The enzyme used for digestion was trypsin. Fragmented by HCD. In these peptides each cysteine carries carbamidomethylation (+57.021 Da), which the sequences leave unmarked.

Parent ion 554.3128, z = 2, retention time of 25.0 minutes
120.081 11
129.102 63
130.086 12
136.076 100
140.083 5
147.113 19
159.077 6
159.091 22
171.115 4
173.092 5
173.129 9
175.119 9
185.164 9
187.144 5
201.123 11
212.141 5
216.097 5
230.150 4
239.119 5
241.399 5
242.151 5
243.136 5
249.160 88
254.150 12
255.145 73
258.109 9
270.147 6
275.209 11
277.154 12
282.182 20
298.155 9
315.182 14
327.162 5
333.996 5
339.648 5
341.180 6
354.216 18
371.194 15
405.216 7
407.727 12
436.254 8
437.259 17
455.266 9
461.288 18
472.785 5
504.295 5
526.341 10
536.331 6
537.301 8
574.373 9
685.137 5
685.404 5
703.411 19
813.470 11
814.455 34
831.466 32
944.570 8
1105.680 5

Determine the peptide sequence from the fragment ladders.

Precursor m/z 554.3128 at 2+ works out to 1106.611 Da neutral mass.

Reading the y ions from the C-terminus, with water plus a proton (19.018) as the start:
y1 147.113: +128.095 = K
y2 275.209: +128.096 = K
y3 461.288: +186.079 = W
y4 574.373: +113.085 = L/I
y5 703.411: +129.038 = E
y6 831.466: +128.055 = Q
Delta (MH+ - last y): 276.15 = a gap, perhaps L/I + Y

Take a proton (1.007) as the start and read the b series from the N-terminus:
b2 277.154: +276.147 = a gap, perhaps L/I + Y
b3 405.216: +128.062 = Q

What the steps support is [276.147]QELWKK; they leave the rest open. Any L could be I.

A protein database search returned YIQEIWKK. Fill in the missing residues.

276.147 = YI (calculated 276.147)
Its calculated mass is 1106.612 Da, and the precursor gives 1106.611.

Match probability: 0.99
What each peak is: 147.113 = y1+, 275.209 = y2+, 461.288 = y3+, 574.373 = y4+, 703.411 = y5+, 831.466 = y6+, 944.570 = y7+, 472.785 = y7++, 277.154 = b2+, 405.216 = b3+, 129.102 = y1-H2O+, 130.086 = y1-NH3+, 685.404 = y5-H2O+, 813.470 = y6-H2O+, 814.455 = y6-NH3+, 407.727 = y6-NH3++, 249.160 = a2+, 242.151 = int IQ, 243.136 = int EI, 258.109 = int QE, 315.182 = int WK, 371.194 = int IQE, 136.076 = Y immonium, 159.091 = W immonium